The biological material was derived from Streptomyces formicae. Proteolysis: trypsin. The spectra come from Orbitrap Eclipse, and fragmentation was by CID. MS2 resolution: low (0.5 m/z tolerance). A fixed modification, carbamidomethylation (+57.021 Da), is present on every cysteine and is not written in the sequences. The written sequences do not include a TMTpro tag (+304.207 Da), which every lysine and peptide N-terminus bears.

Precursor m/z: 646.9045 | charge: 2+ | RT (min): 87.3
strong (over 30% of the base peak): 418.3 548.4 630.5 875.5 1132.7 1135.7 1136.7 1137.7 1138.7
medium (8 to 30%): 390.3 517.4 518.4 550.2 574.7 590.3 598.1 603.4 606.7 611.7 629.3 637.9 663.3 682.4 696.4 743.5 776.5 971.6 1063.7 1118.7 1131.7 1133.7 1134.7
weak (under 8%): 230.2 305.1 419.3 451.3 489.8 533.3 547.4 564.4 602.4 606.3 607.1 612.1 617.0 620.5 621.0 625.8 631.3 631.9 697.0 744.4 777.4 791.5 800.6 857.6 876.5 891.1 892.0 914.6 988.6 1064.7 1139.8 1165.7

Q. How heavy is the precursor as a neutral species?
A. The expression (m/z − 1.00728) × 2 evaluates to 1291.794 Da.

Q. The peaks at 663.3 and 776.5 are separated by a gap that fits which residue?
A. The gap amounts to 113.2; the matching residue is leucine or isoleucine (L/I) at residue mass 113.1.

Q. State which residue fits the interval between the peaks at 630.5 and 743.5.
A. The gap is 113.0, which matches leucine or isoleucine (L/I), residue mass 113.1.

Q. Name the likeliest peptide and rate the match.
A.
1) LVILGGGGFR (prob. 99%)

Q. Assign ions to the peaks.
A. y2-NH3 = 305.1 | a1 = 390.3 | b1 = 418.3 | b1 13C = 419.3 | b2 = 517.4 | b2 13C = 518.4 | y6-NH3 = 533.3 | y6 = 550.2 | a3 = 602.4 | b3 = 630.5 | b3 13C = 631.3 | precursor-H2O²⁺ = 637.9 | y7 = 663.3 | b4 = 743.5 | b4 13C = 744.4 | y8 = 776.5 | y8 13C = 777.4 | b5 = 800.6 | b6 = 857.6 | y9 = 875.5 | y9 13C = 876.5 | b7 = 914.6 | b8 = 971.6 | b9 = 1118.7